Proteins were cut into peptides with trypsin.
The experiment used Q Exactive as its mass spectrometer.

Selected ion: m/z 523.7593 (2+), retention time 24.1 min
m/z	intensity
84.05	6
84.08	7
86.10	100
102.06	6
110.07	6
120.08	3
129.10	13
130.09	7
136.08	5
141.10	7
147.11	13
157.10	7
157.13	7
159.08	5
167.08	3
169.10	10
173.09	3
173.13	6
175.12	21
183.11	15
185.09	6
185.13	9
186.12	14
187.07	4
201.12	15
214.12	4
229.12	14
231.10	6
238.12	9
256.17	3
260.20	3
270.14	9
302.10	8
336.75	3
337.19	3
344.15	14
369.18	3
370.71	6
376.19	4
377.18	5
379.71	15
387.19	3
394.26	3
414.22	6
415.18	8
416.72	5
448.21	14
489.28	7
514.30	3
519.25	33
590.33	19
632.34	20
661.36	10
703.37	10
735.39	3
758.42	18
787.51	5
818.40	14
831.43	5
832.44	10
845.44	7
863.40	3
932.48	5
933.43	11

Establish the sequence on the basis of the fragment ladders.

The neutral mass is 1045.504 Da for the 2+ precursor at m/z 523.7593.

y-ion ladder, read starting at the C-terminus, from H2O plus a proton (19.018):
y1 175.12: +156.10 = R
y3 377.18: +202.06 = possibly A + M, or D + S
y4 448.21: +71.03 = A
y5 519.25: +71.04 = A
y6 632.34: +113.09 = L/I
y7 703.37: +71.03 = A
y8 818.40: +115.03 = D
y9 933.43: +115.03 = D
From the end of the y ladder to the whole peptide (MH+): 113.08 = L/I

b series from the N-terminal end, starting value H+ (1.007):
b2 229.12: +228.11 = possibly D + L/I, or E + V, or M + P
b3 344.15: +115.03 = D
b4 415.18: +71.03 = A

Combined: LDDALAA(202.06 Da)R. These steps give only the mass of each gap. Any L could be I.

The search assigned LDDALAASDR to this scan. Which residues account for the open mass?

SD accounts for the 202.06 gap (calc. 202.059).
Whole peptide: calculated 1045.504 Da, measured 1045.504.

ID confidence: near certain, 99%
Fragment ions:
86.10	immonium L/I
157.13	AL-CO internal
159.08	AS internal
175.12	y1
185.13	AL internal
187.07	DA internal
201.12	a2
229.12	b2
256.17	ALA internal
302.10	DDA internal
344.15	b3
377.18	y3
387.19	a4
415.18	b4
448.21	y4
519.25	y5
632.34	y6
703.37	y7
818.40	y8
933.43	y9